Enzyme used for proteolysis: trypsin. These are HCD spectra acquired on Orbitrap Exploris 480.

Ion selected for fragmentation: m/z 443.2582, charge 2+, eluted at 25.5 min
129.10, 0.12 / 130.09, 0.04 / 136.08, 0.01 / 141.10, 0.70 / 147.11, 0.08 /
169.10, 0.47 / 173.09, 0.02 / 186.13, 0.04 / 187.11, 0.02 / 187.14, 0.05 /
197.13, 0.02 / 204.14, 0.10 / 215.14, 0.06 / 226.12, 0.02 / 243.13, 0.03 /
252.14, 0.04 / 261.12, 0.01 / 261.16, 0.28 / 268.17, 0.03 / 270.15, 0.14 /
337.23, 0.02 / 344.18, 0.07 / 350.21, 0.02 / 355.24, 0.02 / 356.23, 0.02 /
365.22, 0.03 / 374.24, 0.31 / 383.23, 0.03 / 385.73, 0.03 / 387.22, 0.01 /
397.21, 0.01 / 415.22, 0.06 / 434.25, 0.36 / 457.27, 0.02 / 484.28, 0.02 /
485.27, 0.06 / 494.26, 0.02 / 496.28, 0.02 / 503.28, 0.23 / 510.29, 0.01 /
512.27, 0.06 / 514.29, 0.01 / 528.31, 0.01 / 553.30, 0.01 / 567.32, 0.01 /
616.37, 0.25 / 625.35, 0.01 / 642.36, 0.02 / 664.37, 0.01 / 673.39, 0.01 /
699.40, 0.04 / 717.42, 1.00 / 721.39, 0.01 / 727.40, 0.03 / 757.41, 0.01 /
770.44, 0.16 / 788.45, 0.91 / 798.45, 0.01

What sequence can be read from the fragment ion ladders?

The precursor m/z of 443.2582 at charge 2+ translates to a neutral mass of 884.502 Da.

y-ion ladder, read starting at the C-terminus, from H2O plus a proton (19.018):
y1 147.11: +128.09 = K
y2 204.14: +57.03 = G
y3 261.16: +57.02 = G
y4 374.24: +113.08 = L/I
y5 503.28: +129.04 = E
y6 616.37: +113.09 = L/I
y7 717.42: +101.05 = T
y8 788.45: +71.03 = A
Step from the last y ion to MH+: 97.06 = P

b series | from N-terminus | start H+ (1.007):
b2 169.10: +168.09 = possibly A + P
b3 270.15: +101.05 = T
b4 383.23: +113.08 = L/I
b5 512.27: +129.04 = E
b6 625.35: +113.08 = L/I
Spacing between the final b ion and MH+ minus water: 242.15 = possibly K + N

The matching peptide is PATLELGGK; 884.497 Da is its calculated mass. Caveat: nothing in these steps tells L from I.

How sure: 99%
Annotated peaks: 147.11: y(1) | 204.14: y(2) | 261.16: y(3) | 374.24: y(4) | 503.28: y(5) | 616.37: y(6) | 717.42: y(7) | 788.45: y(8) | 169.10: b(2) | 270.15: b(3) | 383.23: b(4) | 512.27: b(5) | 625.35: b(6) | 129.10: y(1)-18 | 130.09: y(1)-17 | 186.13: y(2)-18 | 187.11: y(2)-17 | 356.23: y(4)-18 | 485.27: y(5)-18 | 699.40: y(7)-18 | 350.21: y(7)-18^2 | 770.44: y(8)-18 | 385.73: y(8)-18^2 | 252.14: b(3)-18 | 365.22: b(4)-18 | 494.26: b(5)-18 | 664.37: b(7)-18 | 721.39: b(8)-18 | 141.10: a(2) | 355.24: a(4) | 484.28: a(5) | 434.25: precursor-18^2 | 173.09: int. AT | 187.14: int. TL-28 | 197.13: int. TL-18 | 215.14: int. TL | 243.13: int. LE | 344.18: int. TLE | 415.22: int. ATLE | 457.27: int. TLEL